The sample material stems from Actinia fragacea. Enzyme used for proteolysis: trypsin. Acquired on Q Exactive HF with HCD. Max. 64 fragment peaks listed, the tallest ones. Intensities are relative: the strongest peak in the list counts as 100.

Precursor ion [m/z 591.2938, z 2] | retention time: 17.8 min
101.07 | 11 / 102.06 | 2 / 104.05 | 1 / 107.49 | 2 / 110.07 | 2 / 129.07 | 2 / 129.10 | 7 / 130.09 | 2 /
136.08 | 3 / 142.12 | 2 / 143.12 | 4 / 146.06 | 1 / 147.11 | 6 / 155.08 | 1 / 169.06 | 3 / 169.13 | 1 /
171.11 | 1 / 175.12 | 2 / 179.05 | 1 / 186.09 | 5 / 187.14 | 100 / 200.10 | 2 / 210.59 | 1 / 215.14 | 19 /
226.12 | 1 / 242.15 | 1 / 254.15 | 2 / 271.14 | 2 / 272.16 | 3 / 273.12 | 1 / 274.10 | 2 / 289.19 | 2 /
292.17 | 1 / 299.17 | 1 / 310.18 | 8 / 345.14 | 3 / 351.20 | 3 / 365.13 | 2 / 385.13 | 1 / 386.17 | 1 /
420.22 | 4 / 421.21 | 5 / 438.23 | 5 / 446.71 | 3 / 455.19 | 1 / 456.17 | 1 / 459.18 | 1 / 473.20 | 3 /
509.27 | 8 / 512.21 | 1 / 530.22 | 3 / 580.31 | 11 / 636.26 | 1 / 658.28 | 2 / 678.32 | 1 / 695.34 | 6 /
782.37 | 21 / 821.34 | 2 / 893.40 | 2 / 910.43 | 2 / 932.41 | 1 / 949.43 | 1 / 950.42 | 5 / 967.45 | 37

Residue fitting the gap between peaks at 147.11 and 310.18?
The spacing comes out at 163.07. That corresponds to tyrosine (Y), residue mass 163.06.

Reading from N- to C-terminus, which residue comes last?
Lysine [K].

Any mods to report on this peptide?
None.

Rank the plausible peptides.
TLGQSDAAQYK
Estimated probability: 99%

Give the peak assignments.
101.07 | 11 [imm Q] / 102.06 | 2 [n/a] / 104.05 | 1 [n/a] / 107.49 | 2 [n/a] / 110.07 | 2 [n/a] / 129.07 | 2 [n/a] / 129.10 | 7 [y1-H2O] / 130.09 | 2 [y1-NH3] /
136.08 | 3 [imm Y] / 142.12 | 2 [n/a] / 143.12 | 4 [int(LG-CO)] / 146.06 | 1 [n/a] / 147.11 | 6 [y1] / 155.08 | 1 [n/a] / 169.06 | 3 [n/a] / 169.13 | 1 [n/a] /
171.11 | 1 [int(LG)] / 175.12 | 2 [n/a] / 179.05 | 1 [n/a] / 186.09 | 5 [int(GQ)] / 187.14 | 100 [a2] / 200.10 | 2 [int(AQ)] / 210.59 | 1 [n/a] / 215.14 | 19 [b2] /
226.12 | 1 [n/a] / 242.15 | 1 [n/a] / 254.15 | 2 [b3-H2O] / 271.14 | 2 [int(AAQ)] / 272.16 | 3 [b3] / 273.12 | 1 [int(GQS)] / 274.10 | 2 [int(SDA)] / 289.19 | 2 [n/a] /
292.17 | 1 [y2-H2O] / 299.17 | 1 [int(LGQ)] / 310.18 | 8 [y2] / 345.14 | 3 [int(SDAA)] / 351.20 | 3 [n/a] / 365.13 | 2 [n/a] / 385.13 | 1 [n/a] / 386.17 | 1 [int(DAAQ)] /
420.22 | 4 [y3-H2O] / 421.21 | 5 [y3-NH3] / 438.23 | 5 [y3] / 446.71 | 3 [y8-H2O^2] / 455.19 | 1 [n/a] / 456.17 | 1 [n/a] / 459.18 | 1 [n/a] / 473.20 | 3 [n/a] /
509.27 | 8 [y4] / 512.21 | 1 [n/a] / 530.22 | 3 [n/a] / 580.31 | 11 [y5] / 636.26 | 1 [n/a] / 658.28 | 2 [n/a] / 678.32 | 1 [n/a] / 695.34 | 6 [y6] /
782.37 | 21 [y7] / 821.34 | 2 [n/a] / 893.40 | 2 [y8-NH3] / 910.43 | 2 [y8] / 932.41 | 1 [n/a] / 949.43 | 1 [y9-H2O] / 950.42 | 5 [y9-NH3] / 967.45 | 37 [y9]

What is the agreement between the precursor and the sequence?
Referenced to the computed m/z of 591.2935, the error is +0.5 ppm.